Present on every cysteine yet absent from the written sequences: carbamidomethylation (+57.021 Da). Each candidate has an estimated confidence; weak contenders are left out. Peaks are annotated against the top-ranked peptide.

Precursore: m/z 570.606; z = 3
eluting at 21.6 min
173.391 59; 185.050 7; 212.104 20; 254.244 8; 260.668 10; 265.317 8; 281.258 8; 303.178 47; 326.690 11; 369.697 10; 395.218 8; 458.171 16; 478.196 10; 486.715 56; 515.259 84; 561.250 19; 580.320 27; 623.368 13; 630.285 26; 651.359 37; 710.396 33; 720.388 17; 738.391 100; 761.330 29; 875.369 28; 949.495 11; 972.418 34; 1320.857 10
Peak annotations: 303.178 = y2+ +QR; 515.259 = y4+ +PD; 630.285 = y5+ +D; 761.330 = y6+ +M; 875.369 = y7+ +N; 972.418 = y8+ +P; 486.715 = y8++; 580.320 = b6+; 651.359 = b7+ +A; 738.391 = b8+ +S; 369.697 = b8++; 949.495 = b10+ +PN; 478.196 = y8-NH3++; 710.396 = a8+; 212.104 = int(PN); 458.171 = int(PNMD)
Rank 1: GRPTPAASPNMDPDQR
Estimated probability: 99%
Modifications: none; Explained intensity: 76%; Backbone bonds with an ion: 8 of 15; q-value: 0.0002; From protein: SEC-C motif protein (FEAC_18260, A0A0D8FU32); Order taken from the database: G1-A6, P13-D14, Q15-R16

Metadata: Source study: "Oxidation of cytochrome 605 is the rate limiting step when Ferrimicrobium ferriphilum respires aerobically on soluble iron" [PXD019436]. organism=Ferrimicrobium acidiphilum DSM 19497. Experimental condition: run type: fraction series; strain: DSM 19497; material: cells; fraction: basic reverse phase fraction 03. Peptides were generated by digestion with trypsin. The spectra come from Orbitrap Fusion, and fragmentation was by HCD.